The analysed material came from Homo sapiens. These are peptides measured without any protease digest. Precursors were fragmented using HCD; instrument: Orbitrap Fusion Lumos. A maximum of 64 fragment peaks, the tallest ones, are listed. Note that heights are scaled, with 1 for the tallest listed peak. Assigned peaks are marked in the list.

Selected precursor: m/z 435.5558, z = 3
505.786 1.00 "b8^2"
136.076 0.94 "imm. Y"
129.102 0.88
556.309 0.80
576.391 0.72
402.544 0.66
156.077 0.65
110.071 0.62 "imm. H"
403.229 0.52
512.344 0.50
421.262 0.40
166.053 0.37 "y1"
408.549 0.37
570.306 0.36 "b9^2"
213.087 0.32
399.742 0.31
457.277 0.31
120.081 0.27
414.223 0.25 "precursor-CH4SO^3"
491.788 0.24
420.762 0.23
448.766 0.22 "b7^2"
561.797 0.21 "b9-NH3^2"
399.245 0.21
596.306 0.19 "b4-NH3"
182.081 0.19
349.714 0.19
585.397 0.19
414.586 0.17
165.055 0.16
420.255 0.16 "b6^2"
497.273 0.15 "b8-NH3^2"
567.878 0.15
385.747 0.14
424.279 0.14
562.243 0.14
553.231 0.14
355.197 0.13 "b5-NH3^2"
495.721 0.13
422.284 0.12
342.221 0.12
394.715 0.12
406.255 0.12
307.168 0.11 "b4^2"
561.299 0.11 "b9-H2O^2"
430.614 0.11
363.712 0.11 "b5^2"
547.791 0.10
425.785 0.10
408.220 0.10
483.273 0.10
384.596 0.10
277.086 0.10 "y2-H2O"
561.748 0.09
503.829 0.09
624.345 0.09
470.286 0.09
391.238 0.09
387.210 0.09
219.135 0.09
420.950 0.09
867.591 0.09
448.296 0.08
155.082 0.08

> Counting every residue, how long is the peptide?
10 residues in total.

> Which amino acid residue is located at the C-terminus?
M, methionine.

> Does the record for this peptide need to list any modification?
The answer is yes: oxidation on M10.

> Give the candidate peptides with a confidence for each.
RRYHILGNEM(ox)
Assignment confidence: very strong

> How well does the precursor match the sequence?
Taking 435.5558 as the calculated m/z, the error equals 0.0 ppm.

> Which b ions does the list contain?
b4, b5, b6, b7, b8 and b9.

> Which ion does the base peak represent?
For m/z 505.786, the assignment is b8^2: the first 8 residues (RRYHILGN), charge 2+.

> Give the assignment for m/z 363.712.
The ion b5^2 gives the peak at m/z 363.712; it corresponds to the first 5 residues (RRYHI), charge 2+.